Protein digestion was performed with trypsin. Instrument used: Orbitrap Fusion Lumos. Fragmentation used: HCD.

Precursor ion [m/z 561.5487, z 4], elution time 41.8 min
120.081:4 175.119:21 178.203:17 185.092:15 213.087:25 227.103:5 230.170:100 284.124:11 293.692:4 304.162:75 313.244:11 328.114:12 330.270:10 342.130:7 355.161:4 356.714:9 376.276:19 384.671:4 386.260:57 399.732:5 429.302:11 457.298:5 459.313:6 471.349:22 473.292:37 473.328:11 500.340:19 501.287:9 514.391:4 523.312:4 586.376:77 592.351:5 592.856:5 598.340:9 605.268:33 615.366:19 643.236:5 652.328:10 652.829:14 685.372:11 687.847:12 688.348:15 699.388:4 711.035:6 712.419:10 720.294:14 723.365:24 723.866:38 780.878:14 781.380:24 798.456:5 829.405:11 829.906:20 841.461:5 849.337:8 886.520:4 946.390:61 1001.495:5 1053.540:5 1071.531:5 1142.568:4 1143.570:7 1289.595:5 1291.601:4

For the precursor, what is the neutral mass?
Subtract 1.00728 from the m/z and multiply the result by 4: 2242.166 Da.

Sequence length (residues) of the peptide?
15 residues.

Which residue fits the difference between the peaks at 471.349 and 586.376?
Between the peaks lies a gap of 115.027, matching aspartate (D), for which the residue mass is 115.027.

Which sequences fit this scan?
1. IK(tmt)DPDAAK(tmt)PEDWDER, 99%

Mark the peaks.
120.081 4 ?
175.119 21 y1
178.203 17 ?
185.092 15 ?
213.087 25 ?
227.103 5 ?
230.170 100 whole tag
284.124 11 internal-PDA
293.692 4 b3^2
304.162 75 y2
313.244 11 ?
328.114 12 internal-DPD
330.270 10 ?
342.130 7 internal-PED
355.161 4 internal-PDAA
356.714 9 ?
376.276 19 ?
384.671 4 ?
386.260 57 ?
399.732 5 b5^2
429.302 11 ?
457.298 5 ?
459.313 6 ?
471.349 22 b2
473.292 37 ?
473.328 11 ?
500.340 19 internal-AAK(tmt)
501.287 9 ?
514.391 4 ?
523.312 4 ?
586.376 77 b3
592.351 5 ?
592.856 5 ?
598.340 9 ?
605.268 33 y4
615.366 19 internal-DAAK(tmt)
643.236 5 internal-PEDWD
652.328 10 y8^2
652.829 14 y8^2 M+1
685.372 11 internal-K(tmt)DPD
687.847 12 y9^2
688.348 15 y9^2 M+1
699.388 4 internal-K(tmt)PED
711.035 6 ?
712.419 10 internal-PDAAK(tmt)
720.294 14 y5
723.365 24 y10^2
723.866 38 y10^2 M+1
780.878 14 y11^2
781.380 24 y11^2 M+1
798.456 5 b5
829.405 11 y12^2
829.906 20 y12^2 M+1
841.461 5 ?
849.337 8 y6
886.520 4 ?
946.390 61 y7
1001.495 5 ?
1053.540 5 ?
1071.531 5 ?
1142.568 4 ?
1143.570 7 ?
1289.595 5 ?
1291.601 4 ?

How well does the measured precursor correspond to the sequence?
The calculated m/z is 561.5482, so the error is +1.0 ppm.

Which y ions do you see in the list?
y1, y2, y4, y5, y6, y7, y8, y9, y10, y11 and y12.

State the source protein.
Calreticulin (Calr, P14211), residues 208 to 222.

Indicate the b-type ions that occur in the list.
b2, b3 and b5.